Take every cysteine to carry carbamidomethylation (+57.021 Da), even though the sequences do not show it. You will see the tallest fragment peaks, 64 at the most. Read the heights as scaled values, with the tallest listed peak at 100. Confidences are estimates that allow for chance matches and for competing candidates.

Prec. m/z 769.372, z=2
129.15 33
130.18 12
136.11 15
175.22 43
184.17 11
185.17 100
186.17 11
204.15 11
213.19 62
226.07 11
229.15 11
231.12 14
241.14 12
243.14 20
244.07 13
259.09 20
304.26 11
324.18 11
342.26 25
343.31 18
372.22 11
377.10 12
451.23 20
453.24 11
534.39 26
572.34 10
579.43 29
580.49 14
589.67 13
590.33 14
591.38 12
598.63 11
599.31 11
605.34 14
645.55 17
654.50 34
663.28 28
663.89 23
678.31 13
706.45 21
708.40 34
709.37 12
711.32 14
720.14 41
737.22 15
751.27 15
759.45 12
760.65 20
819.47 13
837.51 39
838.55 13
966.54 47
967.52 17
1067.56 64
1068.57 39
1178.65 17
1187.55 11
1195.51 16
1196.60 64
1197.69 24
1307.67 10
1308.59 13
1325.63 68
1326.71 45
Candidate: VLEETEEEKFER
Estimated probability: 99%
Chemical formula: C66H104N16O26 | Calculated monoisotopic mass: 1536.7308 Da | Explained intensity: 67% | Backbone bonds with an ion: 11 of 11 | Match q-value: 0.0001 | Protein match: Tropomyosin (A0A913XRC7) | Position in protein: 166-177
Interpreted peaks: 175.22 (y_1); 185.17 (a_2); 213.19 (b_2); 304.26 (y_2); 324.18 (b_3-18); 342.26 (b_3); 451.23 (y_3); 453.24 (b_4-18); 534.39 (y_8^2+); 572.34 (b_5); 579.43 (y_4); 580.49 (y_4 iso1); 654.50 (y_10-18^2+); 663.28 (y_10^2+); 708.40 (y_5); 709.37 (y_5 iso1); 720.14 (y_11^2+); 760.65 (precursor-18^2+); 819.47 (y_6-18); 837.51 (y_6); 838.55 (y_6 iso1); 966.54 (y_7); 967.52 (y_7 iso1); 1067.56 (y_8); 1068.57 (y_8 iso1); 1196.60 (y_9); 1197.69 (y_9 iso1); 1307.67 (y_10-18); 1308.59 (y_10-17); 1325.63 (y_10); 1326.71 (y_10 iso1)

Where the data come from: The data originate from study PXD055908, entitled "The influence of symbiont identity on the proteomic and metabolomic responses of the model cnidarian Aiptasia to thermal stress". Material from Exaiptasia diaphana was analysed. Sample conditions: material: host tissue fraction (symbionts removed). Digested with trypsin. The peptide ions were fragmented by HCD; the mass spectrometer was Orbitrap Fusion Lumos. MS2 resolution: low (0.5 m/z tolerance).